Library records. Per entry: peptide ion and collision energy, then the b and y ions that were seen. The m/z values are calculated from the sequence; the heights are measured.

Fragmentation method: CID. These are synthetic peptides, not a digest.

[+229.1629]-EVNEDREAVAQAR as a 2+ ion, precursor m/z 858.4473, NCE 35
359.21 (10) (b1)
374.21 (2) (y3)
445.25 (6) (y4)
450.75 (11) (y8++)
458.28 (6) (b2)
508.27 (4) (y9++)
544.32 (5) (y5)
551.27 (1) (b7++)
572.32 (11) (b3)
586.79 (1) (b8++)
615.36 (25) (y6)
629.81 (4) (y11++)
636.33 (4) (b9++)
671.84 (3) (b10++)
679.34 (77) (y12++)
701.37 (24) (b4)
735.87 (13) (b11++)
744.40 (35) (y7)
771.39 (31) (b12++)
816.39 (100) (b5)
900.50 (55) (y8)
972.49 (6) (b6)
1015.53 (10) (y9)
1101.54 (12) (b7)
1144.57 (2) (y10)
1172.57 (2) (b8)
1271.64 (4) (b9)
1342.68 (4) (b10)
1357.68 (3) (y12)
1470.74 (4) (b11)
1541.78 (15) (b12)

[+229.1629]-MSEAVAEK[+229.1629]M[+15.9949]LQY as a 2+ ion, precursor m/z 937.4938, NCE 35
577.29 (29) (b3)
648.32 (29) (b4)
652.87 (29) (b8++)
726.39 (29) (b9++)
747.39 (43) (b5)
782.93 (43) (b10++)
818.43 (29) (b6)
846.96 (100) (b11++)
947.47 (29) (b7)
1127.60 (29) (y7)
1297.70 (14) (y9)

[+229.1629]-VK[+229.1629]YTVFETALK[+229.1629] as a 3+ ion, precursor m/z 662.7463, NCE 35
329.24 (10) (b1)
331.23 (2) (y4++)
343.75 (4) (b2++)
376.28 (46) (y1)
425.28 (6) (b3++)
475.81 (45) (b4++)
489.36 (56) (y2)
525.34 (63) (b5++)
560.40 (27) (y3)
569.34 (2) (y8++)
598.88 (100) (b6++)
650.87 (9) (y9++)
713.92 (47) (b8++)
749.44 (44) (b9++)
790.49 (18) (y5)
805.98 (23) (b10++)
829.50 (11) (y10++)
849.56 (2) (b3)
937.56 (22) (y6)
950.61 (5) (b4)
1036.62 (5) (y7)
1049.68 (6) (b5)
1137.67 (3) (y8)
1196.74 (1) (b6)
1300.73 (1) (y9)

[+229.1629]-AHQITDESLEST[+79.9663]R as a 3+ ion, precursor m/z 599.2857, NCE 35
175.12 (1) (y1)
219.64 (1) (b2++)
283.67 (30) (b3++)
301.21 (4) (b1)
340.21 (24) (b4++)
390.73 (8) (b5++)
438.27 (20) (b2)
443.16 (4) (y3)
448.25 (34) (b6++)
512.77 (29) (b7++)
556.28 (27) (b8++)
559.22 (1) (y9++)
566.32 (100) (b3)
572.21 (9) (y4)
612.82 (5) (b9++)
677.35 (19) (b10++)
679.41 (9) (b4)
685.29 (9) (y5)
720.86 (5) (b11++)
772.32 (14) (y6)
780.46 (2) (b5)
811.37 (3) (b12++)
895.48 (1) (b6)
901.37 (5) (y7)
1016.39 (8) (y8)
1024.53 (1) (b7)
1117.44 (14) (y9)
1230.52 (2) (y10)

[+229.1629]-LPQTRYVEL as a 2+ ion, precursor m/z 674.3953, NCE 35
343.25 (34) (b1)
413.26 (8) (b5++)
494.79 (7) (b6++)
503.27 (2) (y8++)
544.33 (13) (b7++)
568.37 (6) (b3)
608.85 (56) (b8++)
780.43 (3) (y6)
908.48 (1) (y7)
988.58 (2) (b6)
1005.54 (100) (y8)
1087.65 (2) (b7)

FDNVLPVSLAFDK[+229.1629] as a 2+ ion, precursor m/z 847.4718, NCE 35
376.28 (8) (y1)
377.15 (4) (b3)
476.21 (6) (b4)
491.30 (5) (y2)
553.33 (3) (y8++)
589.30 (22) (b5)
609.87 (3) (y9++)
638.37 (10) (y3)
709.41 (11) (y4)
716.42 (2) (y11++)
773.94 (1) (y12++)
785.42 (5) (b7)
822.49 (5) (y5)
872.45 (1) (b8)
909.52 (10) (y6)
985.54 (4) (b9)
1008.59 (1) (y7)
1056.57 (5) (b10)
1105.65 (100) (y8)
1203.64 (3) (b11)
1218.73 (14) (y9)
1317.80 (2) (y10)
1318.67 (4) (b12)

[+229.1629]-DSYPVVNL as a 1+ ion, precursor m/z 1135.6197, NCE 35
345.20 (8) (b1)
432.23 (13) (b2)
541.33 (10) (y5)
595.29 (76) (b3)
692.35 (14) (b4)
704.40 (3) (y6)
791.41 (70) (b5)
890.48 (100) (b6)
1004.53 (55) (b7)

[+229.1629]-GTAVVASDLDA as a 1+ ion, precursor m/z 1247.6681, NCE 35
388.24 (4) (b2)
459.28 (17) (b3)
558.34 (38) (b4)
657.41 (39) (b5)
728.45 (28) (b6)
815.48 (15) (b7)
930.51 (91) (b8)
1043.59 (33) (b9)
1158.62 (100) (b10)

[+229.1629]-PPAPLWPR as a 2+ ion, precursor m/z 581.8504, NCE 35
175.12 (5) (y1)
272.17 (15) (y2)
327.22 (3) (b1)
424.28 (5) (b2)
458.25 (7) (y3)
495.31 (34) (b3)
571.34 (2) (y4)
592.37 (2) (b4)
668.39 (25) (y5)
705.45 (65) (b5)
739.42 (6) (y6)
836.48 (100) (y7)
891.53 (99) (b6)
988.58 (11) (b7)

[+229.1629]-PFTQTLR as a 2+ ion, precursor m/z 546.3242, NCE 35
175.12 (41) (y1)
288.20 (14) (y2)
309.68 (1) (y5++)
327.22 (1) (b1)
389.25 (9) (y3)
474.29 (35) (b2)
517.31 (15) (y4)
575.34 (31) (b3)
618.36 (25) (y5)
703.40 (58) (b4)
765.43 (26) (y6)
804.45 (100) (b5)
917.53 (71) (b6)

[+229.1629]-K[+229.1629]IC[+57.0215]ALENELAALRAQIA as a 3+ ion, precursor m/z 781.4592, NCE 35
294.22 (2) (b1++)
331.20 (1) (y3)
350.76 (1) (b2++)
402.23 (1) (y4)
407.25 (2) (y8++)
430.78 (11) (b3++)
466.29 (14) (b4++)
522.84 (21) (b5++)
528.31 (1) (y10++)
558.34 (12) (y5)
585.34 (2) (y11++)
587.43 (36) (b1)
644.38 (31) (b7++)
649.86 (2) (y12++)
671.42 (20) (y6)
700.51 (7) (b2)
706.40 (3) (y13++)
708.90 (100) (b8++)
741.92 (2) (y14++)
742.46 (34) (y7)
765.44 (40) (b9++)
800.96 (29) (b10++)
813.49 (34) (y8)
821.93 (1) (y15++)
836.48 (24) (b11++)
860.54 (2) (b3)
878.47 (1) (y16++)
893.02 (6) (b12++)
926.58 (23) (y9)
931.58 (4) (b4)
971.07 (5) (b13++)
1006.59 (6) (b14++)
1044.66 (4) (b5)
1055.62 (8) (y10)
1070.62 (26) (b15++)
1169.66 (12) (y11)
1173.71 (3) (b6)
1298.71 (6) (y12)
1411.79 (2) (y13)

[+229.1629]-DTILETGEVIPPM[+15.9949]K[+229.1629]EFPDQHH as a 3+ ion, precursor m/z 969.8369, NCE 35
345.20 (3) (b1)
421.19 (5) (y3)
446.24 (4) (b2)
536.22 (5) (y4)
559.33 (11) (b3)
633.27 (9) (y5)
672.41 (16) (b4)
707.34 (3) (y9++)
755.87 (3) (y10++)
780.34 (8) (y6)
801.46 (28) (b5)
804.40 (68) (y11++)
860.94 (7) (y12++)
902.50 (16) (b6)
909.38 (5) (y7)
910.47 (4) (y13++)
959.52 (3) (b7)
1000.06 (3) (b14++)
1003.50 (3) (y15++)
1054.03 (7) (y16++)
1064.58 (12) (b15++)
1088.57 (40) (b8)
1118.55 (3) (y17++)
1138.12 (21) (b16++)
1175.09 (1) (y18++)
1186.64 (5) (b17++)
1187.64 (72) (b9)
1244.16 (41) (b18++)
1266.64 (3) (y8)
1282.16 (3) (y20++)
1300.72 (100) (b10)
1308.19 (9) (b19++)
1376.72 (12) (b20++)
1510.73 (4) (y10)
1607.78 (23) (y11)

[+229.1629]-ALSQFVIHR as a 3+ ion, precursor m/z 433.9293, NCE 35
156.59 (2) (y2++)
175.12 (11) (y1)
213.13 (11) (y3++)
262.67 (16) (y4++)
301.21 (4) (b1)
312.18 (33) (y2)
336.20 (26) (y5++)
400.23 (2) (y6++)
414.29 (23) (b2)
425.26 (100) (y3)
500.29 (10) (y8++)
501.32 (16) (b3)
524.33 (69) (y4)
563.33 (11) (b8++)
629.38 (81) (b4)
671.40 (39) (y5)
776.45 (40) (b5)
875.52 (8) (b6)
988.60 (2) (b7)